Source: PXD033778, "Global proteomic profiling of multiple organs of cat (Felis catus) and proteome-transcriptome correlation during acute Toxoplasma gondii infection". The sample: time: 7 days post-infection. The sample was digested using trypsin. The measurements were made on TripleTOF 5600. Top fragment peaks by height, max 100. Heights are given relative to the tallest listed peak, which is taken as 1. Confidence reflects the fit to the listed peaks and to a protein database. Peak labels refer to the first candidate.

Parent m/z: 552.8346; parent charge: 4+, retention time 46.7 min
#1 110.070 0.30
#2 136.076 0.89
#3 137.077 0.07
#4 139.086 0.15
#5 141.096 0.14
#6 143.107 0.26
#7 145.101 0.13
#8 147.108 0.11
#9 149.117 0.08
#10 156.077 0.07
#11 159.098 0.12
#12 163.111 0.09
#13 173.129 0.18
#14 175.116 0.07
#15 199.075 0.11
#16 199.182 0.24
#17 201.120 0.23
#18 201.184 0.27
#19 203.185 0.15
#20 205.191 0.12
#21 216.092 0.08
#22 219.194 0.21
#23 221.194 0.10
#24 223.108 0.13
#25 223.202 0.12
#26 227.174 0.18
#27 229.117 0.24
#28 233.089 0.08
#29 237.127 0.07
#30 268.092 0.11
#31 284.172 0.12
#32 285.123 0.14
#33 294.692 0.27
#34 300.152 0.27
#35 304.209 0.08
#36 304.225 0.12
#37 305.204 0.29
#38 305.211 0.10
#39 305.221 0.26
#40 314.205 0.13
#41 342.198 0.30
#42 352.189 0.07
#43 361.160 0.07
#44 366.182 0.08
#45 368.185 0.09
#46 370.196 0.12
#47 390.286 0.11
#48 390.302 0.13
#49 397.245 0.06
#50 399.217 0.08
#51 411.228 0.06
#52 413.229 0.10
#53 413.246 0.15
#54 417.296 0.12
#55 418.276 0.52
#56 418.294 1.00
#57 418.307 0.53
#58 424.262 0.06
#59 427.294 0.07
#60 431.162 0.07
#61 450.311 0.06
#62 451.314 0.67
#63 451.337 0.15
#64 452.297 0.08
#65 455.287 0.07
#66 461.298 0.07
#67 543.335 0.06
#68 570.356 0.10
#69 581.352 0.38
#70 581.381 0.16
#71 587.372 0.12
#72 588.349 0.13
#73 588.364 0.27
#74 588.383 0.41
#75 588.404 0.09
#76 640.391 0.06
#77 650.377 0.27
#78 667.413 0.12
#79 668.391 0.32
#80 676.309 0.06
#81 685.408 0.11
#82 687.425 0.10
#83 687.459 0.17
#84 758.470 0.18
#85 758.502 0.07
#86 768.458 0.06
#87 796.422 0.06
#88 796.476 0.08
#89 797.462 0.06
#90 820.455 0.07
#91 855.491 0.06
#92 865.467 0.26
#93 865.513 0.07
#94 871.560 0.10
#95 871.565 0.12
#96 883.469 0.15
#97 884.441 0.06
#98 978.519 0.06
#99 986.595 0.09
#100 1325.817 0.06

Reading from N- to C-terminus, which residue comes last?
It is lysine (K).

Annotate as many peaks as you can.
imm H 110.070; imm Y 136.076; y2^2+ 294.692; internal DLA 300.152; cleaved tag 305.211; internal SIL 314.205; a1 390.302; b1 418.294; internal SILL 427.294; y1 451.314; internal ILLD 455.287; y12^3+ 543.335; b2 581.352; y2 588.383; a3 640.391; b3-18 650.377; b3 668.391; y3 687.459; y4 758.470; a5 855.491; b5-18 865.467; y5 871.565; b5 883.469; y6 986.595

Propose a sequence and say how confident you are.
1) [+304.2054]-LYSQSILLDLAVHK[+304.2054] [confident]

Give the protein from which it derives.
CD109 molecule (CD109, A0ABI7YNB8), residues 860 to 873.

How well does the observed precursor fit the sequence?
The error is -2.1 ppm, given a calculated m/z of 552.8358.